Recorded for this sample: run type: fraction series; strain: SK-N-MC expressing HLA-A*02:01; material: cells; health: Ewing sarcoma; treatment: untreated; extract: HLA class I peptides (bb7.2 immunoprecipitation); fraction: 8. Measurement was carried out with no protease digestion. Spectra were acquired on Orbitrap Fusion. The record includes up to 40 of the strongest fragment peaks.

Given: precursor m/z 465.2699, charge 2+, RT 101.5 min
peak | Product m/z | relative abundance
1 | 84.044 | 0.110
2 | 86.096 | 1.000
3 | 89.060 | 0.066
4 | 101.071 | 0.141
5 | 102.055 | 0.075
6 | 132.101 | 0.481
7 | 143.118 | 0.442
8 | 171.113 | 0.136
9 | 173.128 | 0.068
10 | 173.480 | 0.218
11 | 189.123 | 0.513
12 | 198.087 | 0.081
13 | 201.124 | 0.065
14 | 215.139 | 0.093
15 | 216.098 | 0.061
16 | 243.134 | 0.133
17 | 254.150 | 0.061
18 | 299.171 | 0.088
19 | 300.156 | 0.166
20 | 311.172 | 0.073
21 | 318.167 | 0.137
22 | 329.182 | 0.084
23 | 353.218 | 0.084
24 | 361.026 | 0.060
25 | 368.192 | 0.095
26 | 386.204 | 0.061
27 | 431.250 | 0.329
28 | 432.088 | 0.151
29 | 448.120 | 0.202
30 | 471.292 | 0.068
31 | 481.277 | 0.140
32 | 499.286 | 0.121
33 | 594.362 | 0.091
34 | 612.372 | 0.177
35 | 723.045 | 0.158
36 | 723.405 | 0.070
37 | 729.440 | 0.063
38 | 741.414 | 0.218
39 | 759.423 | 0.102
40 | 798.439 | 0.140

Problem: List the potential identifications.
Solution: GIQSLIEGL
Assignment confidence: 98%

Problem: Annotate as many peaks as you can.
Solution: 84.044 = imm(E-H2O), 86.096 = imm(L/I), 101.071 = imm(Q), 102.055 = imm(E), 132.101 = y1, 143.118 = a2, 171.113 = b2, 173.128 = internal-SL-CO, 189.123 = y2, 198.087 = internal-QS-H2O, 201.124 = internal-SL, 215.139 = internal-IE-CO, 216.098 = internal-QS, 243.134 = internal-IE, 299.171 = b3, 300.156 = y3-H2O, 311.172 = internal-IQS-H2O, 318.167 = y3, 329.182 = internal-IQS, 368.192 = b4-H2O, 386.204 = b4, 431.250 = y4, 471.292 = a5, 481.277 = b5-H2O, 499.286 = b5, 594.362 = b6-H2O, 612.372 = b6, 723.405 = b7-H2O, 741.414 = b7, 759.423 = y7, 798.439 = b8